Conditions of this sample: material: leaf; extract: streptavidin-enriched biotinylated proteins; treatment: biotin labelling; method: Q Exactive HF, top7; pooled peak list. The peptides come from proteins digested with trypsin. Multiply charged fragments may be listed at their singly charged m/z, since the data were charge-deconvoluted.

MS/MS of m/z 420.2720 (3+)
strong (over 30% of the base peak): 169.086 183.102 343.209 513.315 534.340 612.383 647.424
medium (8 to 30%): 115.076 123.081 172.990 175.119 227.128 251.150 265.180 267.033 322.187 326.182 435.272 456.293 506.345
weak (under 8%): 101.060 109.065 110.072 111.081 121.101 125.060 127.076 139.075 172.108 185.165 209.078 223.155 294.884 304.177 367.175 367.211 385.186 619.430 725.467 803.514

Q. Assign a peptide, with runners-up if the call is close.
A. HLAIVLVGLPAR
How sure: 99%

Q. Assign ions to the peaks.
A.
| m/z | ion |
|---|---|
| 110.07 | immonium H |
| 172.11 | y3^2+ |
| 175.12 | y1 |
| 223.16 | a2 |
| 251.15 | b2 |
| 304.18 | b3-H2O |
| 322.19 | b3 |
| 326.18 | y3-NH3 |
| 343.21 | y3 |
| 435.27 | b4 |
| 456.29 | y4 |
| 506.35 | a5 |
| 513.32 | y5 |
| 534.34 | b5 |
| 612.38 | y6 |
| 619.43 | a6 |
| 647.42 | b6 |
| 725.47 | y7 |
| 803.51 | b8 |

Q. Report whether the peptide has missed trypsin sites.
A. None.